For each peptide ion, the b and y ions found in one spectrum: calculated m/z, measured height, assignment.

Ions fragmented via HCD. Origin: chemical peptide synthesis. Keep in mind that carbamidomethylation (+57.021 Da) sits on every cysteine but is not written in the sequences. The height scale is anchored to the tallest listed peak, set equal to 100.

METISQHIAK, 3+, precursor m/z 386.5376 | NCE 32
• 147.1128;41 "y1"
• 218.1499;35 "y2"
• 234.6501;4 "y4^2+"
• 261.0904;27 "b2"
• 331.2340;20 "y3"
• 342.1954;14 "y6^2+"
• 362.1380;5 "b3"
• 398.7374;8 "y7^2+"
• 449.2613;3 "y8^2+"
• 468.2929;36 "y4"
• 596.3515;9 "y5"
• 683.3835;100 "y6"
• 796.4676;14 "y7"
• 897.5153;1 "y8"

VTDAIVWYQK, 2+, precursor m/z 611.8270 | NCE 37
• 147.1128;21 "y1"
• 201.1234;48 "b2"
• 275.1714;49 "y2"
• 316.1503;50 "b3"
• 387.1874;37 "b4"
• 438.2347;100 "y3"
• 500.2715;14 "b5"
• 562.2928;4 "y9^2+"
• 624.3140;85 "y4"
• 723.3824;53 "y5"
• 836.4665;16 "y6"
• 907.5036;14 "y7"
• 1022.5306;17 "y8"
• 1123.5782;6 "y9"

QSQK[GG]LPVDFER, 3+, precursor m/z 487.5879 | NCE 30
• 175.1190;8 "y1"
• 216.0979;4 "b2"
• 293.6508;1 "b4^2+"
• 304.1616;2 "y2"
• 333.1663;3 "y5^2+"
• 344.1565;6 "b3"
• 350.1928;2 "b5^2+"
• 381.6927;30 "y6^2+"
• 438.2347;1 "y7^2+"
• 451.2299;22 "y3"
• 566.2569;50 "y4"
• 586.2944;4 "b4"
• 665.3253;28 "y5"
• 699.3784;3 "b5"
• 762.3781;100 "y6"
• 875.4622;3 "y7"

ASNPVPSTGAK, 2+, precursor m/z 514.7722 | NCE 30
• 147.1128;6 "y1"
• 159.0764;7 "b2"
• 218.1499;1 "y2"
• 273.1194;8 "b3"
• 275.1714;2 "y3"
• 280.6556;4 "y6^2+"
• 330.1898;2 "y7^2+"
• 370.1721;4 "b4"
• 376.2191;3 "y4"
• 378.7162;27 "y8^2+"
• 435.7376;13 "y9^2+"
• 463.2511;1 "y5"
• 469.2405;2 "b5"
• 560.3038;100 "y6"
• 659.3723;13 "y7"
• 756.4250;86 "y8"
• 870.4680;6 "y9"
• 882.4316;1 "b10"

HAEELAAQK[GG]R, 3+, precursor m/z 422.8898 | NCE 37
• 175.1190;50 "y1"
• 209.1033;52 "b2"
• 338.1459;22 "b3"
• 417.2568;26 "y2"
• 467.1885;100 "b4"
• 545.3154;46 "y3"
• 580.2725;53 "b5"
• 616.3525;71 "y4"
• 651.3097;23 "b6"
• 687.3896;28 "y5"

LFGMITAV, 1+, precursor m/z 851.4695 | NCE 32
• 189.1234;5 "y2"
• 261.1598;14 "b2"
• 290.1711;5 "y3"
• 318.1812;100 "b3"
• 403.2551;3 "y4"
• 449.2217;38 "b4"
• 562.3058;5 "b5"
• 663.3535;3 "b6"
• 734.3906;4 "b7"

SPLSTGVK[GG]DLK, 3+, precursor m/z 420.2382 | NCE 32
• 147.1128;43 "y1"
• 185.0921;39 "b2"
• 260.1969;100 "y2"
• 298.1761;28 "b3"
• 358.7187;4 "y5^2+"
• 375.2238;36 "y3"
• 385.2082;6 "b4"
• 437.7533;4 "y7^2+"
• 481.2693;2 "y8^2+"
• 486.2558;3 "b5"
• 543.2773;9 "b6"
• 617.3617;69 "y4"
• 642.3457;5 "b7"
• 716.4301;23 "y5"
• 773.4516;32 "y6"
• 874.4993;17 "y7"
• 961.5313;27 "y8"
• 1074.6154;3 "y9"

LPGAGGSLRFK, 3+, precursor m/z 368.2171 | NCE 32
• 147.1128;10 "y1"
• 211.1441;4 "b2"
• 282.1868;3 "y4^2+"
• 294.1812;9 "y2"
• 325.7029;11 "y5^2+"
• 354.2136;20 "y6^2+"
• 382.7243;66 "y7^2+"
• 418.2429;34 "y8^2+"
• 446.7536;50 "y9^2+"
• 450.2823;17 "y3"
• 495.2800;14 "y10^2+"
• 563.3664;19 "y4"
• 650.3984;19 "y5"
• 707.4199;30 "y6"
• 764.4413;100 "y7"
• 835.4785;20 "y8"
• 892.4999;56 "y9"

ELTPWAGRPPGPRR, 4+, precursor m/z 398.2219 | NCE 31
• 175.1190;30 "y1"
• 243.1339;5 "b2"
• 291.6772;2 "y5^2+"
• 298.1790;4 "y8^3+"
• 321.8580;28 "y9^3+"
• 340.2036;9 "y6^2+"
• 383.8845;55 "y10^3+"
• 416.2354;100 "y11^3+"
• 428.2728;1 "y3"
• 446.7648;19 "y8^2+"
• 449.9179;11 "y12^3+"
• 482.2834;92 "y9^2+"
• 485.2943;1 "y4"
• 575.3231;83 "y10^2+"
• 623.8494;8 "y11^2+"
• 679.3998;7 "y6"

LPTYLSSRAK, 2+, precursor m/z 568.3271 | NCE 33
• 147.1128;6 "y1"
• 211.1441;14 "b2"
• 218.1499;2 "y2"
• 312.1918;11 "b3"
• 374.2510;1 "y3"
• 412.7349;4 "y7^2+"
• 459.7558;1 "b8^2+"
• 461.2831;8 "y4"
• 463.2587;10 "y8^2+"
• 475.2551;9 "b4"
• 511.7851;100 "y9^2+"
• 548.3151;49 "y5"
• 588.3392;1 "b5"
• 661.3992;53 "y6"
• 824.4625;60 "y7"
• 918.5043;1 "b8"
• 925.5101;79 "y8"
• 1022.5629;18 "y9"

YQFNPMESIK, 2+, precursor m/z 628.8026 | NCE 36
• 147.1128;23 "y1"
• 260.1969;9 "y2"
• 292.1292;70 "b2"
• 347.2289;30 "y3"
• 352.6860;9 "y6^2+"
• 439.1976;6 "b3"
• 476.2715;21 "y4"
• 607.3120;9 "y5"
• 704.3647;100 "y6"
• 818.4077;24 "y7"
• 965.4761;55 "y8"
• 1093.5347;2 "y9"